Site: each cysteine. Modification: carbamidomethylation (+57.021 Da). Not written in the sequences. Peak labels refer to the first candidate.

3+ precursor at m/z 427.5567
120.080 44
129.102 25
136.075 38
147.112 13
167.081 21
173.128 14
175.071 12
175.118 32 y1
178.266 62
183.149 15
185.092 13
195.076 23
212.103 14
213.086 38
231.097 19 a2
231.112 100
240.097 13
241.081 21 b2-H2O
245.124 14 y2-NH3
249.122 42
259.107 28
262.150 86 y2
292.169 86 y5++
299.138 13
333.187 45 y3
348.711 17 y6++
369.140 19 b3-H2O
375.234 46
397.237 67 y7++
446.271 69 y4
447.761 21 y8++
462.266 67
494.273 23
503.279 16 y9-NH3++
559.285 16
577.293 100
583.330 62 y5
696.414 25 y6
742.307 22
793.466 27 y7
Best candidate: EEQTPLHIASR
Estimated probability: 99%
Next best: none in contention
Modifications: none | Calculated mass: 1279.6521 Da | Precursor mass error: -3.0 ppm | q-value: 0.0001 | Protein match: Ankyrin 2 (ANK2, A0A2I3MZ30) | Neutral mass: 1279.648 Da

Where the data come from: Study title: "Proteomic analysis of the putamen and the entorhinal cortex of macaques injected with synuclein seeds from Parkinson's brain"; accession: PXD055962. Digestion: trypsin. How were the spectra acquired? On Orbitrap Fusion Lumos, using HCD.